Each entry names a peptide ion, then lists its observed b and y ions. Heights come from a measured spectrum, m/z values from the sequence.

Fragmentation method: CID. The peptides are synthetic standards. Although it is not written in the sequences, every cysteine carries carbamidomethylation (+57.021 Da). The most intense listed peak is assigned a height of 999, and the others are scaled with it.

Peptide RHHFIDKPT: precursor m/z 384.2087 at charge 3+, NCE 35
120.066	217	y1
147.587	29	b2++
173.110	14	y3++
216.117	130	b3++
217.118	188	y2
287.166	29	y5++
289.651	579	b4++
294.167	449	b2
345.213	232	y3
346.193	261	b5++
360.700	405	y6++
403.706	159	b6++
429.229	999	y7++
431.226	724	b3
460.240	449	y4
467.754	275	b7++
497.759	145	y8++
516.280	348	b8++
573.324	463	y5
578.295	72	b4
691.379	29	b5
720.393	159	y6
806.406	29	b6

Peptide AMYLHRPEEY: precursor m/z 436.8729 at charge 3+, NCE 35
182.081	80	y1
203.085	80	b2
386.700	20	b6++
415.693	70	y6++
472.235	30	y7++
499.747	30	b8++
537.219	20	y4
553.767	999	y8++
564.269	509	b9++
619.287	370	y9++
693.320	10	y5

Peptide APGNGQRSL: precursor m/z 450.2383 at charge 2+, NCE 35
169.097	40	b2
219.134	10	y2
226.119	20	b3
340.162	60	b4
341.175	30	b7++
366.193	10	y7++
375.235	50	y3
384.691	70	b8++
397.183	10	b5
414.720	999	y8++
503.294	30	y4
560.315	110	y5
674.358	40	y6
681.343	10	b7
731.379	200	y7

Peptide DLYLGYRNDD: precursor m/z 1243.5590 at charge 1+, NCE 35
739.301	20	y6
852.385	20	y7
881.452	60	b7
995.495	180	b8
1015.448	40	y8
1110.521	749	b9
1128.532	999	y9

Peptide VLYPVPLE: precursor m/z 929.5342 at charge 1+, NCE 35
358.197	599	y3
376.223	30	b3
457.266	20	y4
473.276	70	b4
554.318	999	y5
572.344	619	b5
669.397	30	b6
717.382	360	y6
782.481	350	b7

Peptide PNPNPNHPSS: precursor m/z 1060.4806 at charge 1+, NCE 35
423.199	20	b4
427.194	20	y4
520.251	30	b5
541.237	10	y5
634.294	40	b6
638.289	649	y6
771.353	959	b7
849.385	999	y8
868.406	30	b8
955.438	100	b9
963.428	10	y9